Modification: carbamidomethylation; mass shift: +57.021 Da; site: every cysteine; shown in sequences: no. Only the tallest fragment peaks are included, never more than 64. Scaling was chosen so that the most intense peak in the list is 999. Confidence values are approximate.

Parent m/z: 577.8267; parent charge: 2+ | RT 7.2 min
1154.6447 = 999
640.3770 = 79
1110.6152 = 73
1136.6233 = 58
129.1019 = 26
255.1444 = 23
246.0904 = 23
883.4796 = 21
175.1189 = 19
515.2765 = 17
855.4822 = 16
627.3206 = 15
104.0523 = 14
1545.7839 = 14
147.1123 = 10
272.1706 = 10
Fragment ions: {"y1 +R": 175.1189, "y2 +P": 272.1706, "y6": 640.3770, "b2 +MN": 246.0904, "b4 +LR": 515.2765, "b8": 883.4796, "y2-NH3": 255.1444, "a8": 855.4822, "parent": 1154.6447, "imm(M)": 104.0523}
Top hit: MNLRPLGTPR
Confidence in the match: 0.90
Modified residues: none
Chemical formula: C49H87N17O13S
Theoretical neutral mass: 1153.6390 Da
Precursor error: -0.1 ppm
Matched intensity: 86%
Backbone bonds with an ion: 4 of 9
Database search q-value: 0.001
Residues the ladder does not order: M1-N2, L3-R4, P5-T8

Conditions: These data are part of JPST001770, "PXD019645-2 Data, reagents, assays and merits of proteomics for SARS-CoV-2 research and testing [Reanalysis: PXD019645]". Proteins were cut into peptides with trypsin. The mass spectrometer was Orbitrap Fusion Lumos.